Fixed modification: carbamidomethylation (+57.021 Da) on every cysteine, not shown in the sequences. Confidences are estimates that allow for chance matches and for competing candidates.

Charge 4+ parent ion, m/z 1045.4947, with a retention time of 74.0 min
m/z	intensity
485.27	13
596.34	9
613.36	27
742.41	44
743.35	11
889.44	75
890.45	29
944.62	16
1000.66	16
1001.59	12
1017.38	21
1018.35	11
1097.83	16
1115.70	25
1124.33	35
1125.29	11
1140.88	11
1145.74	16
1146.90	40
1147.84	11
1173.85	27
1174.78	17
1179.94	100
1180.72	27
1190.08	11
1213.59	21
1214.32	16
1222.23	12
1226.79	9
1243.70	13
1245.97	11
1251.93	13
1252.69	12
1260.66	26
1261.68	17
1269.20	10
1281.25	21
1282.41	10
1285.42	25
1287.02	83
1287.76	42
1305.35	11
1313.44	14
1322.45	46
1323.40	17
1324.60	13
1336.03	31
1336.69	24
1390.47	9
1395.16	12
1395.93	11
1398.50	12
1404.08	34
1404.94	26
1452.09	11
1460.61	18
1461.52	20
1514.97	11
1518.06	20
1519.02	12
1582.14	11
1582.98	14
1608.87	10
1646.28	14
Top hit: LTIVDTPGFGDAVNNTECWRPVAEYIDQQFEQYFR [almost certain, 99%]
Molecular formula: C188H272N48O59S; Calculated mass: 4177.9480 Da; Share of listed intensity explained: 42%; Cleavages seen: 14 of 34; From protein: Septin-4 (Septin4, A0A096MJN4); Taxon: Rattus norvegicus; Order taken from the database: L1-V4, D5-T6, P7-F9, G10-N14, N15-R20, P21-V22, A23-Y25, Y33-R35
Peak assignments: 485.27 -> y_3, 596.34 -> y_4-NH3, 613.36 -> y_4, 742.41 -> y_5, 743.35 -> y_5+i, 889.44 -> y_6, 890.45 -> y_6+i, 944.62 -> b_9, 1017.38 -> y_7, 1018.35 -> y_7+i, 1124.33 -> b_20²⁺, 1179.94 -> y_29³⁺, 1222.23 -> b_22²⁺, 1251.93 -> y_31³⁺, 1260.66 -> y_9, 1261.68 -> y_9+i, 1322.45 -> b_24²⁺ or y_33³⁺, 1390.47 -> y_21²⁺, 1404.08 -> b_25²⁺, 1518.06 -> b_27²⁺, 1582.14 -> b_28²⁺

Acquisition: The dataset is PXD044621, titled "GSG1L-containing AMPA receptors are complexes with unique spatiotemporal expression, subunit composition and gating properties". The sample was prepared from Rattus norvegicus. The study characterises AMPA receptor complexes containing the auxiliary subunit GSG1L in rat brain. GSG1L-containing complexes were affinity purified from solubilized brain membranes of wild-type rats with three anti-GSG1L antibodies, with GSG1L knockout brain as negative control, and co-purified proteins were quantified by LC-MS/MS. Conditions of this sample: material: brain membranes; extract: affinity purified protein complexes, in-gel tryptic digest. The protease used was trypsin. Acquired on LTQ Orbitrap Elite. Fragments were measured at unit resolution, so match them within 0.5 m/z.